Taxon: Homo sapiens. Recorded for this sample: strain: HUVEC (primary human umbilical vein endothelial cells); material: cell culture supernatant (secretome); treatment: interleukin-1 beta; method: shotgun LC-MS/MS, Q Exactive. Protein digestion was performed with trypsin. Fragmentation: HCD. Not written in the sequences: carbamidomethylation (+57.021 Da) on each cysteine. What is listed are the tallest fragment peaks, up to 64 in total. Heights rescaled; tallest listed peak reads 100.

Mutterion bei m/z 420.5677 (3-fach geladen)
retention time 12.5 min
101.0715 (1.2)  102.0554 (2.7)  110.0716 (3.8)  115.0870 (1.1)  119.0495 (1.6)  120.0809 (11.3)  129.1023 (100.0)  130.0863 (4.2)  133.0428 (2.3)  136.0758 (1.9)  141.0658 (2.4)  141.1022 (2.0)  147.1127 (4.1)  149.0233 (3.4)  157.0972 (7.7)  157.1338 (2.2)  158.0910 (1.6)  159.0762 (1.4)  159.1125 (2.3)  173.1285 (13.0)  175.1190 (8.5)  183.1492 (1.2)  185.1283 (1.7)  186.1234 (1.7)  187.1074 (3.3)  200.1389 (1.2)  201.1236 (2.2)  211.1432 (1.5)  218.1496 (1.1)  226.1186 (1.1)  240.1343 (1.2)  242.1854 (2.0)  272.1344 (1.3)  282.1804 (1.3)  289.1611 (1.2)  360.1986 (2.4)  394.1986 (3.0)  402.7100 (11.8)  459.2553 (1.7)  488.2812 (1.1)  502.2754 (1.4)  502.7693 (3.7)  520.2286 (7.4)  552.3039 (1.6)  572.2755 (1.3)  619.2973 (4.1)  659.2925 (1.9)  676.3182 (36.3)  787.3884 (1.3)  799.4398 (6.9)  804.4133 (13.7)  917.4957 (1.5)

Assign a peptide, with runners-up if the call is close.
- GVVSIKGVCANR, 99%

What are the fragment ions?
129.1023,a(2)+
133.0428,imm. C(cam)
157.0972,b(2)+
158.0910,y(1)-NH3+
159.1125,int VS-CO
173.1285,int SI-CO
175.1190,y(1)+
186.1234,int KG
187.1074,int VS
201.1236,int SI
242.1854,int IK
272.1344,y(2)-NH3+
289.1611,y(2)+
360.1986,y(3)+
394.1986,y(7)-NH3++
402.7100,y(7)++
459.2553,y(8)++
502.7693,y(9)++
520.2286,y(4)+
552.3039,y(10)++
619.2973,y(5)+
659.2925,y(6)-NH3+
676.3182,y(6)+
787.3884,y(7)-NH3+
804.4133,y(7)+
917.4957,y(8)+